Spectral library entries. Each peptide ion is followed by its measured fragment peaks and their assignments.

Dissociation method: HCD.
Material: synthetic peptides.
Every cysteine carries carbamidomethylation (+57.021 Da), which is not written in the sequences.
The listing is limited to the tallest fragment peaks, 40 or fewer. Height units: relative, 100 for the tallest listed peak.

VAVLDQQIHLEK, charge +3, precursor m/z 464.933
110.071 Th, 9 imm. H
129.102 Th, 10 y1-18
130.086 Th, 11 y1-17
133.061 Th, 7
143.118 Th, 100 a2
147.113 Th, 17 y1
171.113 Th, 74 b2
185.165 Th, 37 int. VL-28
201.123 Th, 8 int. LD-28
213.160 Th, 10 int. VL
223.156 Th, 9 int. IH-28
229.118 Th, 9 int. LD
244.093 Th, 12 int. DQ
251.150 Th, 28 int. IH
258.145 Th, 13 y2-18
270.181 Th, 6 b3
276.156 Th, 12 y2
357.177 Th, 6 int. LDQ
362.182 Th, 12 int. HLE-18
364.235 Th, 7 int. IHL
372.151 Th, 15 int. DQQ
380.192 Th, 9 int. HLE
389.239 Th, 21 y3
439.248 Th, 8 y7-18^2+
439.743 Th, 15 y7-17^2+
485.236 Th, 12 int. LDQQ
490.240 Th, 8
505.767 Th, 8 y8^2+
508.288 Th, 6 y4-18
526.299 Th, 46 y4
622.293 Th, 14
639.383 Th, 17 y5
735.379 Th, 15
750.415 Th, 8 y6-17
767.441 Th, 10 y6
864.421 Th, 6
878.476 Th, 11 y7-17
895.500 Th, 8 y7
1010.527 Th, 22 y8
1123.613 Th, 7 y9
Confidence: 99%

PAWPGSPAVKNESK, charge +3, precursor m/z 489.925
129.102 Th, 6 y1-18
141.102 Th, 13 a2
147.113 Th, 3 y1
159.092 Th, 24 imm. W
169.097 Th, 23 b2
234.145 Th, 11 y2
242.114 Th, 5 int. PGS
258.124 Th, 4 int. AW
355.177 Th, 14 b3
428.221 Th, 6
433.893 Th, 3 y12^3+
436.745 Th, 12 y8^2+
471.256 Th, 5 y9-18^2+
477.230 Th, 4 y4
480.262 Th, 5 y9^2+
483.921 Th, 2 p-18^3+
508.772 Th, 5 y10^2+
548.293 Th, 9 y11-18^2+
557.299 Th, 100 y11^2+
571.638 Th, 7
571.973 Th, 9
578.268 Th, 3 b6-18
596.281 Th, 5 b6
605.326 Th, 7 y5
608.650 Th, 3
608.983 Th, 4
614.325 Th, 6
617.810 Th, 2 b12^2+
641.330 Th, 3 y12-18^2+
641.828 Th, 9 y12-17^2+
650.338 Th, 32 y12^2+
685.856 Th, 6 y13^2+
704.396 Th, 5 y6
764.375 Th, 2 b8
775.422 Th, 3
872.484 Th, 9 y8
880.454 Th, 4
1016.537 Th, 3 y10
1113.597 Th, 4 y11
1114.585 Th, 2
Confidence: 99%

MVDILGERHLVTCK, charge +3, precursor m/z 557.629
129.102 Th, 5 y1-18
147.113 Th, 3 y1
158.100 Th, 5
203.121 Th, 37 a2
217.082 Th, 3
231.116 Th, 13 b2
244.166 Th, 4
245.077 Th, 3
288.203 Th, 3
307.143 Th, 3 y2
346.143 Th, 9 b3
408.192 Th, 5 y3
431.233 Th, 2 a4
459.230 Th, 3 b4
501.580 Th, 5
507.260 Th, 3 y4
513.948 Th, 3 y13^3+
535.952 Th, 3
536.285 Th, 5
541.631 Th, 3
541.963 Th, 3
550.288 Th, 17 y9^2+
551.955 Th, 4 p-17^3+
606.830 Th, 21 y10^2+
655.860 Th, 2
663.372 Th, 15 y11^2+
692.905 Th, 2
704.818 Th, 2
705.319 Th, 3
711.881 Th, 4 y12-18^2+
712.378 Th, 4 y12-17^2+
713.323 Th, 3
720.394 Th, 3
720.886 Th, 100 y12^2+
751.866 Th, 8
770.420 Th, 29 y13^2+
775.414 Th, 2
778.851 Th, 3
870.482 Th, 3
1033.579 Th, 2
Confidence: 99%

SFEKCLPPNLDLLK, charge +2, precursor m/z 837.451
129.102 Th, 23 y1-18
147.113 Th, 8 y1
156.077 Th, 10
207.113 Th, 21 a2
235.108 Th, 16 b2
240.134 Th, 18 int. EK-18
246.128 Th, 3 int. CL-28
255.145 Th, 3
258.144 Th, 6 int. EK
260.197 Th, 6 y2
274.122 Th, 6 int. CL
364.149 Th, 8 b3
373.281 Th, 5 y3
402.217 Th, 5 int. KCL
422.241 Th, 3 int. LPPN
440.208 Th, 3
481.241 Th, 3
488.309 Th, 4 y4
492.248 Th, 5 b4
531.256 Th, 4
537.267 Th, 22 int. PPNLD
543.258 Th, 6
561.267 Th, 4
650.350 Th, 10 int. PPNLDL
652.277 Th, 19 b5
655.878 Th, 7 y11^2+
674.350 Th, 6
715.438 Th, 3 y6
735.441 Th, 3
737.367 Th, 5 a6
763.435 Th, 9
765.361 Th, 23 b6
781.450 Th, 5
804.893 Th, 5
812.487 Th, 11 y7
891.527 Th, 6 y8-18
909.541 Th, 100 y8
1022.627 Th, 15 y9
1182.654 Th, 16 y10
1310.769 Th, 3
Confidence: 99%